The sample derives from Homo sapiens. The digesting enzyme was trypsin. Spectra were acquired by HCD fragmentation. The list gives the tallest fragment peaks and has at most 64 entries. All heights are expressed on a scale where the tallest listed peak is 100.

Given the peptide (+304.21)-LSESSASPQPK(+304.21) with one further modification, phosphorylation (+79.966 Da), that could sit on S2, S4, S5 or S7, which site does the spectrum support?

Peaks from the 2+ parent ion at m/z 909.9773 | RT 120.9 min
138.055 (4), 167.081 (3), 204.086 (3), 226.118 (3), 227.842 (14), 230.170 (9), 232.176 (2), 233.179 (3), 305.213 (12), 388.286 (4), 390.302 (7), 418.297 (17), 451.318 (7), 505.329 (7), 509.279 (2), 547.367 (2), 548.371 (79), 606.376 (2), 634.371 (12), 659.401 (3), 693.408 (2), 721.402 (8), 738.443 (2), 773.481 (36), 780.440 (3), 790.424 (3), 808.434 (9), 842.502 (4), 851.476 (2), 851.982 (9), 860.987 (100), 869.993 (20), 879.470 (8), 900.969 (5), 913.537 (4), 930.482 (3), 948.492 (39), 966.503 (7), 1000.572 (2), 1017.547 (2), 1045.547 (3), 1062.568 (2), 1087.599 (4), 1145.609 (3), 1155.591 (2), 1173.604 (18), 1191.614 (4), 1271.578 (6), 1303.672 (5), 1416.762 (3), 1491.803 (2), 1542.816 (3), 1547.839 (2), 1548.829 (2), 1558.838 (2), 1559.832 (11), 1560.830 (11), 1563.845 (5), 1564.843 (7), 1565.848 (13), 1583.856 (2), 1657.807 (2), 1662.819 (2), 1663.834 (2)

S7 accounts for b5 at 808.434 and b6 at 879.470, which S5 cannot do. Looking at b4 at 721.402, b5 at 808.434 and b6 at 879.470, the match is with S7, not with S4. The ions b3 at 634.371, b4 at 721.402 and b5 at 808.434 fit S7 and not S2. The modification sits at S7, so the peptide is (+304.21)-LSESSAS(+79.97)PQPK(+304.21).

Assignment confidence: high
Ions assigned: 226.118 internal-PQ | 305.213 tag ion | 390.302 a1 | 418.297 b1 | 451.318 y1 | 505.329 b2 | 548.371 y2 | 606.376 a3 | 634.371 b3 | 659.401 y3-NH3 | 693.408 a4 | 721.402 b4 | 773.481 y4 | 780.440 a5 | 790.424 b5-H2O | 808.434 b5 | 842.502 y5-H3PO4 | 851.476 a6 | 860.987 precursor-H3PO4(2+) | 879.470 b6 | 900.969 precursor-H2O(2+) | 913.537 y6-H3PO4 | 948.492 b7-H3PO4 | 1000.572 y7-H3PO4 | 1045.547 b8-H3PO4 | 1087.599 y8-H3PO4 | 1173.604 b9-H3PO4 | 1271.578 b9 | 1303.672 y10-H3PO4